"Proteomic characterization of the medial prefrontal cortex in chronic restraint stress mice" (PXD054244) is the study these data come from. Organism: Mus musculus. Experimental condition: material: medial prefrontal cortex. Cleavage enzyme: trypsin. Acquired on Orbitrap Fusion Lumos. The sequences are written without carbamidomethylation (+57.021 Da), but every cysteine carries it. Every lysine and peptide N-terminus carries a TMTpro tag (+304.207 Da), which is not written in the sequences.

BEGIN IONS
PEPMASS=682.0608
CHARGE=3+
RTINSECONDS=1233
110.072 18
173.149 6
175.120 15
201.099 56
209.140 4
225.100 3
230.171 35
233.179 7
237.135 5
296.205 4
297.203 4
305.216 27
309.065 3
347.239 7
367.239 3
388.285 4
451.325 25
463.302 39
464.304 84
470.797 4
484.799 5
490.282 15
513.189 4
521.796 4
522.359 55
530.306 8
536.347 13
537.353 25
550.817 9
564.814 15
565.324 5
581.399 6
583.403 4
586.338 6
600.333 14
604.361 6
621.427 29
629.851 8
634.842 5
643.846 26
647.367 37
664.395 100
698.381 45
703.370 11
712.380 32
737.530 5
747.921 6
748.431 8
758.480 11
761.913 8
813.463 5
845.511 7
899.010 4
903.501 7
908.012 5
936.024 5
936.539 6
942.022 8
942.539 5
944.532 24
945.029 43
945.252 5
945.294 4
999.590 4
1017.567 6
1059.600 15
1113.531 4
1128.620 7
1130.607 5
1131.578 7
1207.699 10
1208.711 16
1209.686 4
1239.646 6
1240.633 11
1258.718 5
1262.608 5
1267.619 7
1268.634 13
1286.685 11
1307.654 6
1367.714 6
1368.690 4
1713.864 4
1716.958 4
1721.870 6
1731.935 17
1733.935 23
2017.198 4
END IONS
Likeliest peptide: KCACASHVAK
Confidence: near certain, 99%
Other contenders: -
Modifications: only the fixed ones
Elemental formula: C69[13C]21H153N19[15N]6O23S2
Monoisotopic mass: 2043.1539 Da
Precursor mass error: +3.2 ppm
Intensity explained: 26%
Bond coverage: 8 of 9
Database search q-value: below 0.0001
Protein: Drebrin (Dbn1, Q9QXS6)
Species: Mus musculus
Order taken from the database: C2-A3
Ion assignments:
immonium H 110.072
whole tag 305.216
y1 451.325
b3^2 484.799
y2 522.359
b4^2 564.814
b5^2 600.333
y3 621.427
b6-18^2 634.842
b6^2 643.846
b7-18^2 703.370
b7^2 712.380
b1 737.530
y4 758.480
b8^2 761.913
y5 845.511
b4 1128.620
y8-17 1130.607
b6 1286.685
y9 1307.654